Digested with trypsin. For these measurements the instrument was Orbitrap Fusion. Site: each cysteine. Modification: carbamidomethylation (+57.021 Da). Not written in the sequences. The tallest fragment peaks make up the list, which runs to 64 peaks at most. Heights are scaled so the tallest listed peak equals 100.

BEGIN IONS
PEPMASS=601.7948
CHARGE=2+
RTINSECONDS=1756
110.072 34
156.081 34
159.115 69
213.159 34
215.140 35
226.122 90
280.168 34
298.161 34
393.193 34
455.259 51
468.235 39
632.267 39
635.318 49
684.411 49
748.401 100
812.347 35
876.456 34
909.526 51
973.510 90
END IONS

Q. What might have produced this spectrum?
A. NDPQLELAM[Oxidation]R - very strong, 99%

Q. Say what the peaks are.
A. 393.193 y3 | 635.318 y5 | 748.401 y6 | 876.456 y7 | 973.510 y8

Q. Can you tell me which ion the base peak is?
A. The annotation at m/z 748.401 is y6, which stands for the last 6 residues (LELAMR), charge 1+.